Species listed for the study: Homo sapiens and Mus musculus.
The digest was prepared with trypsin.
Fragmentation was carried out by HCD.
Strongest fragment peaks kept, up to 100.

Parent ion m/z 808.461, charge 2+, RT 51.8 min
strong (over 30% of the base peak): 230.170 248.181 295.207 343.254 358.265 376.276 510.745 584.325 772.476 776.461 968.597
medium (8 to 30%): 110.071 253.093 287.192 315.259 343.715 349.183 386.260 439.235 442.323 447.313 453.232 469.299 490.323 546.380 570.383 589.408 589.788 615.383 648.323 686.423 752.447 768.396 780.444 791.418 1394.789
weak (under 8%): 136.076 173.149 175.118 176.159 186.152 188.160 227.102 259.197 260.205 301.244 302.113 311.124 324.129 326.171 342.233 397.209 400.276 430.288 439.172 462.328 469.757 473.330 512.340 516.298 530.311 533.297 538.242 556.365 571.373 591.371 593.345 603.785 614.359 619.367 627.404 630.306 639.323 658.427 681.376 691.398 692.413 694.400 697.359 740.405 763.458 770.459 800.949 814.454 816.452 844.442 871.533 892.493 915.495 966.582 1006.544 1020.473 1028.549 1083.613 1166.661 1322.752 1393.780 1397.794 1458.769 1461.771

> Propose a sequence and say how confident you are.
[+229.1629]-GVM[+15.9949]DPVPEVAK[+229.1629]
Probability: 0.99

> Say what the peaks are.
intact tag	230.170
a1	259.197
b1	287.192
VPE internal	326.171
a2	358.265
y1	376.276
b2	386.260
PEVA internal	397.209
y2-17	430.288
y2	447.313
b3-64	469.299
b3	533.297
y3	546.380
b4-64	584.325
b4-18	630.306
b4	648.323
b5-64	681.376
y5	772.476
prec-64^2	776.461
b6-64	780.444
a6	816.452
b6	844.442
y7	968.597
b8-64	1006.544
y9-64	1166.661

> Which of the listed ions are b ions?
b1, b2, b3, b4 and b6.

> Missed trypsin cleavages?
Missed sites: 0.

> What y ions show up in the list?
y1, y2, y3, y5 and y7.